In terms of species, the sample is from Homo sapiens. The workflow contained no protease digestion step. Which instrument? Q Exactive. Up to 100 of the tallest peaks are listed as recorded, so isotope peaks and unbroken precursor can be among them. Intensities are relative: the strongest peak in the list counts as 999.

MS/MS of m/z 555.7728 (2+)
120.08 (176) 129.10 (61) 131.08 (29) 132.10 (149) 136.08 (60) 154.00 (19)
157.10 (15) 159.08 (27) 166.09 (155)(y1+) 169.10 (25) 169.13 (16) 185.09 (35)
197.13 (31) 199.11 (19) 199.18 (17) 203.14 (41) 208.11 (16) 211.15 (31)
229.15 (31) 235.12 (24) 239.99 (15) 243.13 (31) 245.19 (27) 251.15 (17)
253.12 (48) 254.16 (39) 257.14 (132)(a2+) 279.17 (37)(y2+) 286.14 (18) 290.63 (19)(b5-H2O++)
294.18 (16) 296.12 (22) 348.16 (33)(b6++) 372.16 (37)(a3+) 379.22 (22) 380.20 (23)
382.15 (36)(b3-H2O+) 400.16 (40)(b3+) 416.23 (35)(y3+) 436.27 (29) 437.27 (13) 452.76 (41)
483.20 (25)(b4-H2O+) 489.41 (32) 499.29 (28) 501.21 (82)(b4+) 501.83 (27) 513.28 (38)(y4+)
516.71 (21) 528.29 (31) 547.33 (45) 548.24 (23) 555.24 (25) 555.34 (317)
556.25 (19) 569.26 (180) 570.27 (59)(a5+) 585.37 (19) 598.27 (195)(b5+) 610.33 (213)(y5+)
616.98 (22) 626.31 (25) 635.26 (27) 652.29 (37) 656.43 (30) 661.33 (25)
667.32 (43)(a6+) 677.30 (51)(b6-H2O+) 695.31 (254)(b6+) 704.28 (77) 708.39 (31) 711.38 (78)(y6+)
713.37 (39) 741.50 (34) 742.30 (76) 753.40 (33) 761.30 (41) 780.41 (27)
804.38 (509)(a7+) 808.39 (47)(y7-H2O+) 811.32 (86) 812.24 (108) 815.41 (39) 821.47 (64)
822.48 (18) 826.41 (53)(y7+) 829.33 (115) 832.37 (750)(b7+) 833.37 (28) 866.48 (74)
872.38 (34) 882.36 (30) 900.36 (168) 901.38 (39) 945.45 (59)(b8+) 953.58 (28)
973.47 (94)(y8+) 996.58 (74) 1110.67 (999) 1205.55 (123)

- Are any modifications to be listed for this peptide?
  No.

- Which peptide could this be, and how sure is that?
  HFDTPPHLF
Certainty: 0.99
Lower-ranked matches: none

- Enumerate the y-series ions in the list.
  y1, y2, y3, y4, y5, y6, y7 and y8.

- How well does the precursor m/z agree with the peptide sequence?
  Referenced to the computed m/z of 555.7720, the error is +1.5 ppm.